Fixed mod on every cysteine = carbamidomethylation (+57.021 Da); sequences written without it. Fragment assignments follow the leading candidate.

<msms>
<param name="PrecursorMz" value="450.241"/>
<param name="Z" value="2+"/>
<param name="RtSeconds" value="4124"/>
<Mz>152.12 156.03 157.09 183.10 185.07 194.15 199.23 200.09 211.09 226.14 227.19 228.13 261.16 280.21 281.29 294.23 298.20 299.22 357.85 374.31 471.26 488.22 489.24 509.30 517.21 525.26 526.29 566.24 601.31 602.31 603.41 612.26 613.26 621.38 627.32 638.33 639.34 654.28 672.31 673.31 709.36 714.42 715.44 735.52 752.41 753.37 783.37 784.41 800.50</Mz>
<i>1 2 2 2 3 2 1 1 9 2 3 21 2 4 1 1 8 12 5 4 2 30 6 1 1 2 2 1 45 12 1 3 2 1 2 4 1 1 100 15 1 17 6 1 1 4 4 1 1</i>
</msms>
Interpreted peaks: 156.03 -> y1; 211.09 -> b2-NH3; 227.19 -> y2; 228.13 -> b2; 299.22 -> b3; 374.31 -> y3; 488.22 -> y4; 489.24 -> y4 isotope; 601.31 -> y5; 602.31 -> y5 isotope; 672.31 -> y6; 783.37 -> y7-NH3; 784.41 -> y7-NH3 isotope
Potential peptides:
- VQAINFAH - confident, 99%
PTMs: none | Formula: C41H62N12O11 | Calculated mass: 898.4661 Da | Intensity explained: 70% | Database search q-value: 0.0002 | Observed mass: 898.467 Da

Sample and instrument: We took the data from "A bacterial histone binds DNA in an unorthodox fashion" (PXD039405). The sample: organism: Bdellovibrio bacteriovorus; material: cells; extract: sucrose gradient top fraction (soluble cytosolic proteins); method: LTQ Orbitrap Velos, CID, 120 min stepped gradient. The proteins had been digested by trypsin. The technique used to fragment the peptides was CID. Fragment m/z values are accurate only to about 0.5.